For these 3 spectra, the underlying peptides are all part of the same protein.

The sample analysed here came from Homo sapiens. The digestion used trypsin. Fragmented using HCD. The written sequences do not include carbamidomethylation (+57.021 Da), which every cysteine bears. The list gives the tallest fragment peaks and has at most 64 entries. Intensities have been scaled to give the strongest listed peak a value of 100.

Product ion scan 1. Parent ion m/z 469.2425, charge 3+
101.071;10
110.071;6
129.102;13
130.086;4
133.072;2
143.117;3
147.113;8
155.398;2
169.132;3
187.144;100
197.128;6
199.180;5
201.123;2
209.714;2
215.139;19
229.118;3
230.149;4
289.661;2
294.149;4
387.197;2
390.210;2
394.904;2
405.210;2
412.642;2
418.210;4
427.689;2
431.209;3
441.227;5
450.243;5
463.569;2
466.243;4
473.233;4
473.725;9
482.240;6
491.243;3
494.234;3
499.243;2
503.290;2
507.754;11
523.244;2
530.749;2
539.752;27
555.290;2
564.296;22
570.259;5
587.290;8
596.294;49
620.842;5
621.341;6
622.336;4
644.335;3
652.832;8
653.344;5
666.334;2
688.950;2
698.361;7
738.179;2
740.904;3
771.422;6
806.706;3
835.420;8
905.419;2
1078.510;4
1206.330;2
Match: TLIDQHKEFM[Oxidation]K [almost certain, 99%]
Ions assigned:
101.071;10 imm Q
110.071;6 imm H
129.102;13 y(1)-H2O
130.086;4 y(1)-NH3
133.072;2 ?
143.117;3 ?
147.113;8 y(1)
155.398;2 ?
169.132;3 ?
187.144;100 a(2)
197.128;6 b(2)-H2O
199.180;5 ?
201.123;2 internal ID-CO
209.714;2 ?
215.139;19 b(2)
229.118;3 internal ID
230.149;4 y(2)-CH4SO
289.661;2 ?
294.149;4 y(2)
387.197;2 ?
390.210;2 ?
394.904;2 ?
405.210;2 internal KEF
412.642;2 ?
418.210;4 y(6)++
427.689;2 ?
431.209;3 ?
441.227;5 ?
450.243;5 y(7)-CH4SO++
463.569;2 precursor-NH3+++
466.243;4 ?
473.233;4 y(7)-H2O++
473.725;9 y(7)-NH3++
482.240;6 y(7)++
491.243;3 ?
494.234;3 internal IDQH
499.243;2 ?
503.290;2 ?
507.754;11 y(8)-CH4SO++
523.244;2 ?
530.749;2 y(8)-H2O++
539.752;27 y(8)++
555.290;2 ?
564.296;22 y(9)-CH4SO++
570.259;5 y(4)
587.290;8 y(9)-H2O++
596.294;49 y(9)++
620.842;5 y(10)-CH4SO++
621.341;6 y(10)-CH4SO++ isotope
622.336;4 ?
644.335;3 y(10)-NH3++
652.832;8 y(10)++
653.344;5 ?
666.334;2 ?
688.950;2 ?
698.361;7 y(5)
738.179;2 ?
740.904;3 ?
771.422;6 ?
806.706;3 ?
835.420;8 y(6)
905.419;2 ?
1078.510;4 y(8)
1206.330;2 ?

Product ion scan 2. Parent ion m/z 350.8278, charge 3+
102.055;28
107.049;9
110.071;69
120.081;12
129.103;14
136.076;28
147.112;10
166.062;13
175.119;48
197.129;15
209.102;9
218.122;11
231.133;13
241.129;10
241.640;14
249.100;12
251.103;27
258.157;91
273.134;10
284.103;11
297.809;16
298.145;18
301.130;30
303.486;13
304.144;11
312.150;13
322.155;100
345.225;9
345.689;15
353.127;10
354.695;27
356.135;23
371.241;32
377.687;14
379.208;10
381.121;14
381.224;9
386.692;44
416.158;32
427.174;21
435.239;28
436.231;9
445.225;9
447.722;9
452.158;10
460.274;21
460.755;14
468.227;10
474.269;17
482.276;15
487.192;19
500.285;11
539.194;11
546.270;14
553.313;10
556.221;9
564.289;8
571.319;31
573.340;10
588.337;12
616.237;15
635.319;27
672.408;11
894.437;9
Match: DYHAELM[Oxidation]R [almost certain, 99%]
Ions assigned:
102.055;28 imm E
107.049;9 ?
110.071;69 imm H
120.081;12 ?
129.103;14 ?
136.076;28 imm Y
147.112;10 ?
166.062;13 ?
175.119;48 y(1)
197.129;15 ?
209.102;9 ?
218.122;11 y(3)++
231.133;13 ?
241.129;10 ?
241.640;14 ?
249.100;12 ?
251.103;27 a(2)
258.157;91 y(2)-CH4SO
273.134;10 ?
284.103;11 ?
297.809;16 ?
298.145;18 ?
301.130;30 ?
303.486;13 ?
304.144;11 y(2)-H2O
312.150;13 ?
322.155;100 y(2)
345.225;9 ?
345.689;15 ?
353.127;10 ?
354.695;27 y(6)-CH4SO++
356.135;23 ?
371.241;32 y(3)-CH4SO
377.687;14 y(6)-H2O++
379.208;10 ?
381.121;14 ?
381.224;9 ?
386.692;44 y(6)++
416.158;32 b(3)
427.174;21 ?
435.239;28 y(3)
436.231;9 ?
445.225;9 ?
447.722;9 ?
452.158;10 ?
460.274;21 ?
460.755;14 ?
468.227;10 y(7)++
474.269;17 ?
482.276;15 ?
487.192;19 b(4)
500.285;11 y(4)-CH4SO
539.194;11 ?
546.270;14 y(4)-H2O
553.313;10 ?
556.221;9 ?
564.289;8 y(4)
571.319;31 y(5)-CH4SO
573.340;10 ?
588.337;12 ?
616.237;15 b(5)
635.319;27 y(5)
672.408;11 ?
894.437;9 ?
Likely also present: IQHVVEAVR (3+), giving 345.225 is y(3) | 379.208 is b(3) | 474.269 is y(4) | 573.340 is y(5) | 672.408 is y(6)

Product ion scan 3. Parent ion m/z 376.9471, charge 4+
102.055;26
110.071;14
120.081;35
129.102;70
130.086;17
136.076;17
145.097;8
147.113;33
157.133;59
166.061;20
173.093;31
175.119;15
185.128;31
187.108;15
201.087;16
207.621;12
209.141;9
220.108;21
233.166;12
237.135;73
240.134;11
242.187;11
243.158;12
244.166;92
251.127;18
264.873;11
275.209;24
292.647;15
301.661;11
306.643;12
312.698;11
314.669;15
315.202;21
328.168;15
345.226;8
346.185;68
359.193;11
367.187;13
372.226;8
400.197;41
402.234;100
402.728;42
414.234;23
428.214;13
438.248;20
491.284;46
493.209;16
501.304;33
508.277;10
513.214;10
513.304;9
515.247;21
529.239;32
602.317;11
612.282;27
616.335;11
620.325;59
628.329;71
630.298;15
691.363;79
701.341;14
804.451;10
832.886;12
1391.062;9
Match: VHYETALAESEKK [almost certain, 99%]
Ions assigned:
102.055;26 imm E
110.071;14 imm H
120.081;35 ?
129.102;70 y(1)-H2O
130.086;17 y(1)-NH3
136.076;17 imm Y
145.097;8 ?
147.113;33 y(1)
157.133;59 ?
166.061;20 ?
173.093;31 ?
175.119;15 ?
185.128;31 ?
187.108;15 ?
201.087;16 ?
207.621;12 ?
209.141;9 a(2)
220.108;21 ?
233.166;12 ?
237.135;73 b(2)
240.134;11 ?
242.187;11 ?
243.158;12 ?
244.166;92 ?
251.127;18 ?
264.873;11 ?
275.209;24 y(2)
292.647;15 ?
301.661;11 y(5)-H2O++
306.643;12 b(5)-H2O++
312.698;11 ?
314.669;15 ?
315.202;21 ?
328.168;15 ?
345.226;8 ?
346.185;68 y(6)++
359.193;11 ?
367.187;13 ?
372.226;8 ?
400.197;41 b(3)
402.234;100 ?
402.728;42 y(7)++
414.234;23 ?
428.214;13 ?
438.248;20 y(8)++
491.284;46 y(4)
493.209;16 ?
501.304;33 ?
508.277;10 ?
513.214;10 ?
513.304;9 ?
515.247;21 ?
529.239;32 b(4)
602.317;11 y(5)-H2O
612.282;27 b(5)-H2O
616.335;11 ?
620.325;59 y(5)
628.329;71 ?
630.298;15 ?
691.363;79 y(6)
701.341;14 ?
804.451;10 y(7)
832.886;12 ?
1391.062;9 ?

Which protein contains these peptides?
Dystonin (DST, Q03001).